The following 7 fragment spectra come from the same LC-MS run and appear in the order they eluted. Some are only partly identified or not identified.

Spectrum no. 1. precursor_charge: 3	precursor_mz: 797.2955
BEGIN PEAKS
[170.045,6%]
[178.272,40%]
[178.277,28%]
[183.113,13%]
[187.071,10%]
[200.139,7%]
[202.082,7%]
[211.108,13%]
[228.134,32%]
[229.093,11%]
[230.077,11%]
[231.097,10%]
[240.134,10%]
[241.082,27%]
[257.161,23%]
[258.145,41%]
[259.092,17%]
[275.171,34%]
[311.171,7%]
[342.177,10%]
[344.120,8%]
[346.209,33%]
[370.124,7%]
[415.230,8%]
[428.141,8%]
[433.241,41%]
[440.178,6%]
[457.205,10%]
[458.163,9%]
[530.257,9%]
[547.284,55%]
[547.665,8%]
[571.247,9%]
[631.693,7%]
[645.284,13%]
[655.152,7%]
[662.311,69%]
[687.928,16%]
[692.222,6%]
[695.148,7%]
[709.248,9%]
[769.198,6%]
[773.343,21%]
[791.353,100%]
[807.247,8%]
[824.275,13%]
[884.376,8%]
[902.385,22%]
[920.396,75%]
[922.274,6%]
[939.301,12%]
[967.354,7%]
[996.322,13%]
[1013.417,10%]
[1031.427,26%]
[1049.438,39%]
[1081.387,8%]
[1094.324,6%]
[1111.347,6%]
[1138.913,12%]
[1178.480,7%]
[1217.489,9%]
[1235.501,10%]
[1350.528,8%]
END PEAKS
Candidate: INNDNNDDTDGEEEEDNSAQK plus an aluminium ion in place of three protons (+23.958 Da), site not determined 90%
From protein: Cell division control protein 45 (CDC45, Q08032); Protein's organism: Saccharomyces cerevisiae
Assignments:
BEGIN PEAKS
[170.045,6%] [unassigned]
[178.272,40%] [unassigned]
[178.277,28%] [unassigned]
[183.113,13%] [unassigned]
[187.071,10%] [internal GE]
[200.139,7%] [a2]
[202.082,7%] [internal NS]
[211.108,13%] [b2-NH3]
[228.134,32%] [b2]
[229.093,11%] [internal NN]
[230.077,11%] [internal ND]
[231.097,10%] [internal EE-CO]
[240.134,10%] [unassigned]
[241.082,27%] [internal EE-H2O]
[257.161,23%] [y2-H2O]
[258.145,41%] [y2-NH3]
[259.092,17%] [internal EE]
[275.171,34%] [y2]
[311.171,7%] [unassigned]
[342.177,10%] [b3]
[344.120,8%] [internal NND]
[346.209,33%] [y3]
[370.124,7%] [unassigned]
[415.230,8%] [y4-H2O]
[428.141,8%] [unassigned]
[433.241,41%] [y4]
[440.178,6%] [b4-NH3]
[457.205,10%] [b4]
[458.163,9%] [internal NNDN]
[530.257,9%] [y5-NH3]
[547.284,55%] [y5]
[547.665,8%] [unassigned]
[571.247,9%] [b5]
[631.693,7%] [unassigned]
[645.284,13%] [y6-NH3]
[655.152,7%] [unassigned]
[662.311,69%] [y6]
[687.928,16%] [unassigned]
[692.222,6%] [unassigned]
[695.148,7%] [unassigned]
[709.248,9%] [unassigned]
[769.198,6%] [unassigned]
[773.343,21%] [y7-H2O]
[791.353,100%] [y7]
[807.247,8%] [b7-NH3]
[824.275,13%] [b7]
[884.376,8%] [unassigned]
[902.385,22%] [y8-H2O]
[920.396,75%] [y8]
[922.274,6%] [b8-NH3]
[939.301,12%] [b8]
[967.354,7%] [unassigned]
[996.322,13%] [unassigned]
[1013.417,10%] [unassigned]
[1031.427,26%] [y9-H2O]
[1049.438,39%] [y9]
[1081.387,8%] [unassigned]
[1094.324,6%] [unassigned]
[1111.347,6%] [unassigned]
[1138.913,12%] [unassigned]
[1178.480,7%] [y10]
[1217.489,9%] [y11-H2O]
[1235.501,10%] [y11]
[1350.528,8%] [y12]
END PEAKS

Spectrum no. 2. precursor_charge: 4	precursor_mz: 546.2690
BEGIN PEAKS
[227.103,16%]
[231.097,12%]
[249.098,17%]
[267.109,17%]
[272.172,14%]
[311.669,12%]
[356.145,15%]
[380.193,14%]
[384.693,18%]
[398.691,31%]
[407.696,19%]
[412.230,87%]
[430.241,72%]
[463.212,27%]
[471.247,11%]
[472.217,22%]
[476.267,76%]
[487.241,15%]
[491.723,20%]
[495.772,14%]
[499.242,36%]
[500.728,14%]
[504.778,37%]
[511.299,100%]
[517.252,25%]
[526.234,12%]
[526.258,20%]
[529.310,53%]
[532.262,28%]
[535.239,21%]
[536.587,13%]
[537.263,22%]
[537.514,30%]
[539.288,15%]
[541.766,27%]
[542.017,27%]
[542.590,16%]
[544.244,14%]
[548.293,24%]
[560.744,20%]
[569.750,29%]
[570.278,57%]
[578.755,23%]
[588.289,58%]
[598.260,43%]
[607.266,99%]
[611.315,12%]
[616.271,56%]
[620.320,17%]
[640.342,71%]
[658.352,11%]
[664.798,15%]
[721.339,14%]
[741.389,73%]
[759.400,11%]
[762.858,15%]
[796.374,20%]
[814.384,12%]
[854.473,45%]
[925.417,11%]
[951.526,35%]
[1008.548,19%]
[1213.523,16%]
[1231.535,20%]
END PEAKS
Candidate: unidentified

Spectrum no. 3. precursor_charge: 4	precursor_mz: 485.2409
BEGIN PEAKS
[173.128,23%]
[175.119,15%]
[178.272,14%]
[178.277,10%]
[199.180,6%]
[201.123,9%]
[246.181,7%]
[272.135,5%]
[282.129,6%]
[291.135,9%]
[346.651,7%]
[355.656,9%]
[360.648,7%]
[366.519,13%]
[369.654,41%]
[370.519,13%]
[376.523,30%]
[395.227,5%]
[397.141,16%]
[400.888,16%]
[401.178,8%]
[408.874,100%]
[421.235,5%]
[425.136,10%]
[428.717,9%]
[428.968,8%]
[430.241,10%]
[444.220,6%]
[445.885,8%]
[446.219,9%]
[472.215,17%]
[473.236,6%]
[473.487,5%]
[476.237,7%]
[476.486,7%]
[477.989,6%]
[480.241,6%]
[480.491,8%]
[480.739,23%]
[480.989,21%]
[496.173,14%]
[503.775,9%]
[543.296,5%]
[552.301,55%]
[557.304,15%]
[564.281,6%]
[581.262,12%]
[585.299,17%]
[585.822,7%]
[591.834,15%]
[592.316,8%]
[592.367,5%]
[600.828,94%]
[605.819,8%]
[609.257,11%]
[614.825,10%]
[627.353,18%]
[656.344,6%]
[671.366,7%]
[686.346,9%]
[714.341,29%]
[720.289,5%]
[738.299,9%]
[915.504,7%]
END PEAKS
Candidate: RDEAIEPPFSAEQLRR + an aluminium ion in place of three protons (+23.958 Da) (site open) 90%
From protein: DNA replication licensing factor MCM6 (MCM6, P53091); Protein's organism: Saccharomyces cerevisiae
Assignments:
BEGIN PEAKS
[173.128,23%] [unassigned]
[175.119,15%] [y1]
[178.272,14%] [unassigned]
[178.277,10%] [unassigned]
[199.180,6%] [unassigned]
[201.123,9%] [unassigned]
[246.181,7%] [unassigned]
[272.135,5%] [b2]
[282.129,6%] [unassigned]
[291.135,9%] [unassigned]
[346.651,7%] [unassigned]
[355.656,9%] [unassigned]
[360.648,7%] [b6-H2O++]
[366.519,13%] [unassigned]
[369.654,41%] [b6++]
[370.519,13%] [unassigned]
[376.523,30%] [unassigned]
[395.227,5%] [unassigned]
[397.141,16%] [a3]
[400.888,16%] [y10+++]
[401.178,8%] [unassigned]
[408.874,100%] [unassigned]
[421.235,5%] [y7-H2O++]
[425.136,10%] [b3]
[428.717,9%] [unassigned]
[428.968,8%] [unassigned]
[430.241,10%] [y7++]
[444.220,6%] [unassigned]
[445.885,8%] [unassigned]
[446.219,9%] [y15++++]
[472.215,17%] [unassigned]
[473.236,6%] [unassigned]
[473.487,5%] [unassigned]
[476.237,7%] [unassigned]
[476.486,7%] [unassigned]
[477.989,6%] [unassigned]
[480.241,6%] [unassigned]
[480.491,8%] [unassigned]
[480.739,23%] [precursor-H2O++++]
[480.989,21%] [precursor-NH3++++]
[496.173,14%] [b4]
[503.775,9%] [y8++]
[543.296,5%] [y9-H2O++]
[552.301,55%] [y9++]
[557.304,15%] [unassigned]
[564.281,6%] [unassigned]
[581.262,12%] [a5]
[585.299,17%] [unassigned]
[585.822,7%] [unassigned]
[591.834,15%] [unassigned]
[592.316,8%] [y10-NH3++]
[592.367,5%] [unassigned]
[600.828,94%] [y10++]
[605.819,8%] [unassigned]
[609.257,11%] [b5]
[614.825,10%] [unassigned]
[627.353,18%] [unassigned]
[656.344,6%] [y11-H2O++]
[671.366,7%] [unassigned]
[686.346,9%] [unassigned]
[714.341,29%] [unassigned]
[720.289,5%] [b6-H2O]
[738.299,9%] [b6]
[915.504,7%] [unassigned]
END PEAKS

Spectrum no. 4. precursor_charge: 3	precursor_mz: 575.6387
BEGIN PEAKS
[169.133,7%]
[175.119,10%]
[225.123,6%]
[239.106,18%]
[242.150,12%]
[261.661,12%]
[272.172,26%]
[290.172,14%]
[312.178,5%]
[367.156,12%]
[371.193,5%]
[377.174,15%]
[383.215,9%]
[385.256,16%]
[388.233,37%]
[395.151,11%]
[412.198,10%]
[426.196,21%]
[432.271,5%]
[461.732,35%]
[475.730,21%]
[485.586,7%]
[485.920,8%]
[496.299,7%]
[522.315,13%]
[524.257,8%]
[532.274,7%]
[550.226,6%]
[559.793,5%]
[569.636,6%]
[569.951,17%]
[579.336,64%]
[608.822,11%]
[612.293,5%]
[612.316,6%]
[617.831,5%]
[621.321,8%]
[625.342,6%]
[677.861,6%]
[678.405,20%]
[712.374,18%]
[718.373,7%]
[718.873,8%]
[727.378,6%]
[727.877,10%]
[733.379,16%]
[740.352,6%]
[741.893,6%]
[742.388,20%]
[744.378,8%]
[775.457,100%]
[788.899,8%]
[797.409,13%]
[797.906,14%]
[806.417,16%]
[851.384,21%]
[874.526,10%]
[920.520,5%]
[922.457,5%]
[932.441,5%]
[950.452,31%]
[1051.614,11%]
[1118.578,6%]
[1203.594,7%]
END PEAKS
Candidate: not identified

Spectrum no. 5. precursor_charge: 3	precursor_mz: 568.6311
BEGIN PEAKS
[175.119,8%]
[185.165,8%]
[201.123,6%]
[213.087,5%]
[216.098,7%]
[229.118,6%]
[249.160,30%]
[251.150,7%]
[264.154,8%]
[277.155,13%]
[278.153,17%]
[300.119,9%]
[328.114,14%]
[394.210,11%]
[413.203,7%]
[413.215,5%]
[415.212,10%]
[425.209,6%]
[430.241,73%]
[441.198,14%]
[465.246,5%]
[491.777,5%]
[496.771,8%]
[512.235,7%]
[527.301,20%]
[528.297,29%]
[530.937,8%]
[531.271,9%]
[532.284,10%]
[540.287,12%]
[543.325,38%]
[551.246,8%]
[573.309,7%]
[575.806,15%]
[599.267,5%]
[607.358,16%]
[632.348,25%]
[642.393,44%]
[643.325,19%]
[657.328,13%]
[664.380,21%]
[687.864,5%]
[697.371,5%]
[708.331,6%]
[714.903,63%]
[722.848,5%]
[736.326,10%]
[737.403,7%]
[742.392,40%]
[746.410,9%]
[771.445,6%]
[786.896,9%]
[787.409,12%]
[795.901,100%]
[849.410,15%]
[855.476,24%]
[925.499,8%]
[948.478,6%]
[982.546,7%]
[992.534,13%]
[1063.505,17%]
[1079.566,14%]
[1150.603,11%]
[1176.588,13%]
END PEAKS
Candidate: IDTE[Dehydrated]LASHIVDLHMK 65%; or IDT[Dehydrated]ELASHIVDLHMK 20%
From protein: DNA replication licensing factor MCM6 (MCM6, P53091); Protein's organism: Saccharomyces cerevisiae
Assignments (top candidate):
BEGIN PEAKS
[175.119,8%] [unassigned]
[185.165,8%] [unassigned]
[201.123,6%] [a2]
[213.087,5%] [internal TE[Dehydrated]]
[216.098,7%] [unassigned]
[229.118,6%] [b2]
[249.160,30%] [unassigned]
[251.150,7%] [internal HI]
[264.154,8%] [unassigned]
[277.155,13%] [unassigned]
[278.153,17%] [y2]
[300.119,9%] [unassigned]
[328.114,14%] [internal DTE[Dehydrated]]
[394.210,11%] [unassigned]
[413.203,7%] [a4]
[413.215,5%] [unassigned]
[415.212,10%] [y3]
[425.209,6%] [b8++]
[430.241,73%] [unassigned]
[441.198,14%] [b4]
[465.246,5%] [internal HIVD]
[491.777,5%] [unassigned]
[496.771,8%] [y8++]
[512.235,7%] [unassigned]
[527.301,20%] [unassigned]
[528.297,29%] [y4]
[530.937,8%] [y14+++]
[531.271,9%] [y14+++ isotope]
[532.284,10%] [unassigned]
[540.287,12%] [y9++]
[543.325,38%] [unassigned]
[551.246,8%] [unassigned]
[573.309,7%] [unassigned]
[575.806,15%] [y10++]
[599.267,5%] [unassigned]
[607.358,16%] [unassigned]
[632.348,25%] [y11++]
[642.393,44%] [unassigned]
[643.325,19%] [y5]
[657.328,13%] [unassigned]
[664.380,21%] [unassigned]
[687.864,5%] [y12++]
[697.371,5%] [unassigned]
[708.331,6%] [unassigned]
[714.903,63%] [unassigned]
[722.848,5%] [unassigned]
[736.326,10%] [unassigned]
[737.403,7%] [unassigned]
[742.392,40%] [y6]
[746.410,9%] [unassigned]
[771.445,6%] [unassigned]
[786.896,9%] [y14-H2O++]
[787.409,12%] [unassigned]
[795.901,100%] [y14++]
[849.410,15%] [b8]
[855.476,24%] [y7]
[925.499,8%] [unassigned]
[948.478,6%] [unassigned]
[982.546,7%] [unassigned]
[992.534,13%] [y8]
[1063.505,17%] [unassigned]
[1079.566,14%] [y9]
[1150.603,11%] [y10]
[1176.588,13%] [b11]
END PEAKS

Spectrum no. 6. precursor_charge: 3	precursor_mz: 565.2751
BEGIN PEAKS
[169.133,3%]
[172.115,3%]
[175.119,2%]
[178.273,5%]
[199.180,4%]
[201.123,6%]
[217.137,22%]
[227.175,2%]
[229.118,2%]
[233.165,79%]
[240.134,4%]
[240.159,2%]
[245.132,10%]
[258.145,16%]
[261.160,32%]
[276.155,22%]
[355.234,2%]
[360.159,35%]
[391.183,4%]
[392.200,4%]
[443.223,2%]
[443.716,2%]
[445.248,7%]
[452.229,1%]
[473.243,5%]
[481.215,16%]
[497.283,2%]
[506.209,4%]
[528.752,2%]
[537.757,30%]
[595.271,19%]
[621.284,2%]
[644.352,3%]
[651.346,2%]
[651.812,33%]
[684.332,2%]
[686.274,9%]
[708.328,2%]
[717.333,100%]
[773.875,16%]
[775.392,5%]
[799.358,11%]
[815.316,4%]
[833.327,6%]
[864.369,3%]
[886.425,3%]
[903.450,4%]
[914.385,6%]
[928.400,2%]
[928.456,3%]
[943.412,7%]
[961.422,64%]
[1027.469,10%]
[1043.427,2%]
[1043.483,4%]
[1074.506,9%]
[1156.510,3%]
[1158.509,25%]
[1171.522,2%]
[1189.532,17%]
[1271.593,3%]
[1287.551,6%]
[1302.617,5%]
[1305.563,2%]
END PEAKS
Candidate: FLMLDIPSRDDDEK 99%
Error: +0.3 ppm; Intensity explained: 80%; Cleavages seen: 10 of 13; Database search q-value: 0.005; From protein: DNA replication licensing factor MCM7 (MCM7, P38132); Protein's organism: Saccharomyces cerevisiae; Order taken from the database: S8-D10, E13-K14
Assignments:
BEGIN PEAKS
[169.133,3%] [unassigned]
[172.115,3%] [unassigned]
[175.119,2%] [unassigned]
[178.273,5%] [unassigned]
[199.180,4%] [unassigned]
[201.123,6%] [internal LD-CO]
[217.137,22%] [internal LM-CO]
[227.175,2%] [unassigned]
[229.118,2%] [internal LD]
[233.165,79%] [a2]
[240.134,4%] [unassigned]
[240.159,2%] [unassigned]
[245.132,10%] [internal LM]
[258.145,16%] [y2-H2O]
[261.160,32%] [b2]
[276.155,22%] [y2]
[355.234,2%] [unassigned]
[360.159,35%] [internal MLD]
[391.183,4%] [y3]
[392.200,4%] [b3]
[443.223,2%] [unassigned]
[443.716,2%] [unassigned]
[445.248,7%] [unassigned]
[452.229,1%] [unassigned]
[473.243,5%] [internal LMLD]
[481.215,16%] [y8++]
[497.283,2%] [unassigned]
[506.209,4%] [y4]
[528.752,2%] [y9-H2O++]
[537.757,30%] [y9++]
[595.271,19%] [y10++]
[621.284,2%] [unassigned]
[644.352,3%] [unassigned]
[651.346,2%] [unassigned]
[651.812,33%] [y11++]
[684.332,2%] [unassigned]
[686.274,9%] [internal PSRDDD]
[708.328,2%] [y12-H2O++]
[717.333,100%] [y12++]
[773.875,16%] [y13++]
[775.392,5%] [unassigned]
[799.358,11%] [unassigned]
[815.316,4%] [unassigned]
[833.327,6%] [unassigned]
[864.369,3%] [y7]
[886.425,3%] [unassigned]
[903.450,4%] [unassigned]
[914.385,6%] [unassigned]
[928.400,2%] [unassigned]
[928.456,3%] [unassigned]
[943.412,7%] [y8-H2O]
[961.422,64%] [y8]
[1027.469,10%] [unassigned]
[1043.427,2%] [unassigned]
[1043.483,4%] [unassigned]
[1074.506,9%] [y9]
[1156.510,3%] [unassigned]
[1158.509,25%] [unassigned]
[1171.522,2%] [y10-H2O]
[1189.532,17%] [y10]
[1271.593,3%] [unassigned]
[1287.551,6%] [unassigned]
[1302.617,5%] [y11]
[1305.563,2%] [unassigned]
END PEAKS

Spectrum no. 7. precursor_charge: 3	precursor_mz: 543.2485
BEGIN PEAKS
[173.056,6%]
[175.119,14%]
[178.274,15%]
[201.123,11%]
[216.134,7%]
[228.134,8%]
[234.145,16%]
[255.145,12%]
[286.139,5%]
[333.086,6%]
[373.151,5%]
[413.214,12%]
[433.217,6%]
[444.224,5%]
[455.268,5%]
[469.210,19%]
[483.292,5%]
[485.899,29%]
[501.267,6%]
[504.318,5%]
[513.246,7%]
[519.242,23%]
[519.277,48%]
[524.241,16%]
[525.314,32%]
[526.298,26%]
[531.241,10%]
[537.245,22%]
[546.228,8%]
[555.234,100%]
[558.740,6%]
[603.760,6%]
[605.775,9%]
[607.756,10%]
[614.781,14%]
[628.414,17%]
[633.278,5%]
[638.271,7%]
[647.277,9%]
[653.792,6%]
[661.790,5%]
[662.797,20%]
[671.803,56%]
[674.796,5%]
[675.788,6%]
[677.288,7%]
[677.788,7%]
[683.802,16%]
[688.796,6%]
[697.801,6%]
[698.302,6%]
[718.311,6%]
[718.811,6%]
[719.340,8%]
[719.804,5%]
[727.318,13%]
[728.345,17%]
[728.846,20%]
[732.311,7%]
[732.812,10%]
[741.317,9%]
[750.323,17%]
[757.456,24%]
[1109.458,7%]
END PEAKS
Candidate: GDINILLC[Carbamidomethyl]GDPSTSK with a calcium ion in place of two protons (+37.947 Da); the site is not settled 40%
Assignments:
BEGIN PEAKS
[173.056,6%] [b2]
[175.119,14%] [unassigned]
[178.274,15%] [unassigned]
[201.123,11%] [unassigned]
[216.134,7%] [y2-H2O]
[228.134,8%] [unassigned]
[234.145,16%] [y2]
[255.145,12%] [unassigned]
[286.139,5%] [b3]
[333.086,6%] [unassigned]
[373.151,5%] [unassigned]
[413.214,12%] [unassigned]
[433.217,6%] [unassigned]
[444.224,5%] [internal LLC[Carbamidomethyl]G]
[455.268,5%] [unassigned]
[469.210,19%] [unassigned]
[483.292,5%] [unassigned]
[485.899,29%] [y13+++]
[501.267,6%] [y5-H2O]
[504.318,5%] [unassigned]
[513.246,7%] [unassigned]
[519.242,23%] [unassigned]
[519.277,48%] [y5]
[524.241,16%] [y14+++]
[525.314,32%] [unassigned]
[526.298,26%] [unassigned]
[531.241,10%] [unassigned]
[537.245,22%] [precursor-H2O+++]
[546.228,8%] [unassigned]
[555.234,100%] [unassigned]
[558.740,6%] [unassigned]
[603.760,6%] [unassigned]
[605.775,9%] [y11-H2O++]
[607.756,10%] [unassigned]
[614.781,14%] [y11++]
[628.414,17%] [unassigned]
[633.278,5%] [unassigned]
[638.271,7%] [unassigned]
[647.277,9%] [unassigned]
[653.792,6%] [unassigned]
[661.790,5%] [unassigned]
[662.797,20%] [y12-H2O++]
[671.803,56%] [y12++]
[674.796,5%] [unassigned]
[675.788,6%] [unassigned]
[677.288,7%] [unassigned]
[677.788,7%] [unassigned]
[683.802,16%] [unassigned]
[688.796,6%] [unassigned]
[697.801,6%] [unassigned]
[698.302,6%] [unassigned]
[718.311,6%] [unassigned]
[718.811,6%] [unassigned]
[719.340,8%] [y13-H2O++]
[719.804,5%] [unassigned]
[727.318,13%] [unassigned]
[728.345,17%] [y13++]
[728.846,20%] [y13++ isotope]
[732.311,7%] [unassigned]
[732.812,10%] [unassigned]
[741.317,9%] [unassigned]
[750.323,17%] [unassigned]
[757.456,24%] [unassigned]
[1109.458,7%] [b10]
END PEAKS

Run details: Organism of origin: Saccharomyces cerevisiae. Crosslinking mass spectrometry was used to check the 3D organisation of the phosphorylated MCM2-7 double hexamer bound to Sld3-Sld7, especially the flexible Sld3/7 regions, in support of cryo-EM models. A single BS3-crosslinked preparation was digested and fractionated by size exclusion chromatography, and each fraction was analysed by LC-MS/MS, with some fractions injected twice. Recorded for this sample: run type: fraction series; material: purified MCM2-7 double hexamer-Sld3/Sld7 protein complex; treatment: BS3 crosslinking; dose: 5 mM BS3; extract: tryptic peptides, size exclusion enriched crosslinked peptides; fraction: SEC fraction 10. Proteolysis was carried out with trypsin. These spectra were measured on Orbitrap Fusion Lumos.